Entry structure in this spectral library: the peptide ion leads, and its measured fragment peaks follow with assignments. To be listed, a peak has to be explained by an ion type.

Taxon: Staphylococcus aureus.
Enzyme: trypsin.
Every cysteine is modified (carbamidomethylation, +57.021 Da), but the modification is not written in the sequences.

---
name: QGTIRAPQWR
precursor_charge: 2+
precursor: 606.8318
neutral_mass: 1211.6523
Mz: [86.097, 101.071, 158.092, 159.092, 175.119, 186.088, 344.172, 586.312, 597.829, 598.324, 610.331, 657.345, 796.419, 835.441, 852.465, 1010.552, 1038.548]
h: [418, 114, 162, 104, 632, 78, 90, 258, 747, 999, 79, 258, 163, 80, 133, 149, 128]
annotation: ["Imm-L/I", "a1", "a2", "Imm-W", "y1", "b2", "y2-17", "y4", "p-18^2", "p-17^2", "b6-17", "y5", "y6-17", "b8-17", "b8", "y8-17", "b9"]
How sure: 99%